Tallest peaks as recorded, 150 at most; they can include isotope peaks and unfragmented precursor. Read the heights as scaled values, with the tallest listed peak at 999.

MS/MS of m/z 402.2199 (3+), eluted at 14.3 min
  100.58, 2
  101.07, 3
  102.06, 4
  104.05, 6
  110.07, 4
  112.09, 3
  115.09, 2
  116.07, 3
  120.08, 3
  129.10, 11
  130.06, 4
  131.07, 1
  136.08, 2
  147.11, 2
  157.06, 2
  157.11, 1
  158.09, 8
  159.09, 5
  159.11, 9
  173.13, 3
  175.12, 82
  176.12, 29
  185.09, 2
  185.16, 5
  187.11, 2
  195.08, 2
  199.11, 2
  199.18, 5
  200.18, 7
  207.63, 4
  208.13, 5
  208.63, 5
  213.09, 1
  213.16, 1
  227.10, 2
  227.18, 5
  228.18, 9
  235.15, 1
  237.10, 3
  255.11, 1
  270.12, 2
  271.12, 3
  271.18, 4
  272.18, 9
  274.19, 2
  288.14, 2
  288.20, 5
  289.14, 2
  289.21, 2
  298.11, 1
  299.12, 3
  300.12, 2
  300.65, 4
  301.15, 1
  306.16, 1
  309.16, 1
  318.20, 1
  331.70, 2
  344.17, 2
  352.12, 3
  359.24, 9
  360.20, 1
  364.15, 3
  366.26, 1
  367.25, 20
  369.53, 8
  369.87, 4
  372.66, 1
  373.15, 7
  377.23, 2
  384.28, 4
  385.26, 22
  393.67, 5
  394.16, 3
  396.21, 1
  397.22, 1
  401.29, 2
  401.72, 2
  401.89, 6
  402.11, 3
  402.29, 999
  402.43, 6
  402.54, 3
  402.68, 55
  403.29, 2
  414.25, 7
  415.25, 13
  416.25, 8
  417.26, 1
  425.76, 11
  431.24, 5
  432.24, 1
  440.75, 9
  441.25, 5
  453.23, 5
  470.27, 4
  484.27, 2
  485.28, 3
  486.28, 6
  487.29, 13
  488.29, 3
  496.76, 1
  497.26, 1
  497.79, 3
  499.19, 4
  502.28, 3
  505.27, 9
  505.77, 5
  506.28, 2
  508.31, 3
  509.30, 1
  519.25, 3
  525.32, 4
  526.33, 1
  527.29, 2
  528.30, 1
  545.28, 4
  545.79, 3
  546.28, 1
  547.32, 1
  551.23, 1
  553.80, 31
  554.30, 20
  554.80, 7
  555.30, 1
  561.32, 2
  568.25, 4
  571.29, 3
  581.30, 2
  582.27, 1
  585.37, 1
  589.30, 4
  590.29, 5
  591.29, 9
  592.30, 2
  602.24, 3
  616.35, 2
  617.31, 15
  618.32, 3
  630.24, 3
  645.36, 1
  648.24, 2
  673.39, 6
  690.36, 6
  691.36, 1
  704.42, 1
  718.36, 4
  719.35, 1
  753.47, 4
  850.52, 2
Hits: {"MRLTSEQAIR": "confident"}
Calculated monoisotopic mass: 1203.6394 Da; Matched intensity: 10%; Bond coverage: 6 of 9; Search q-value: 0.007; From protein: Uncharacterized protein (Amuc_1213, B2URF3); Location: 78-87; Species: Akkermansia muciniphila; Measured neutral mass: 1203.638 Da; Stretches of unproven order: M1-T4
Peak assignments: 101.07 [immonium Q] | 102.06 [immonium E] | 104.05 [immonium M] | 112.09 [immonium R-NH3] | 157.11 [y1-H2O] | 158.09 [y1-NH3] | 175.12 [y1] | 271.12 [b2-NH3] | 271.18 [y2-NH3] | 288.20 [y2] | 289.21 [y2 M+1] | 359.24 [y3] | 470.27 [y4-NH3] | 484.27 [b4-H2O] | 487.29 [y4] | 488.29 [y4 M+1] | 502.28 [b4] | 528.30 [y9-H2O(2+)] | 571.29 [b5-H2O] | 616.35 [y5] | 690.36 [a6] | 718.36 [b6]

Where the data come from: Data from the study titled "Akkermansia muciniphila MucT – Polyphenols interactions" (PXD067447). Taxon: Akkermansia muciniphila ATCC BAA-835. The study examines how the gut bacterium Akkermansia muciniphila MucT adapts at the proteome level to dietary proanthocyanidins, with attention to iron acquisition and xenosiderophore uptake. Cultures were grown in basal medium with cranberry PACs, grape skin PACs, urolithin A or a vehicle control, in triplicate, and harvested after 12 and 21 hours. Protein cleavage by trypsin. Mass spectrometer: Orbitrap Exploris 480. Fragmentation method: HCD.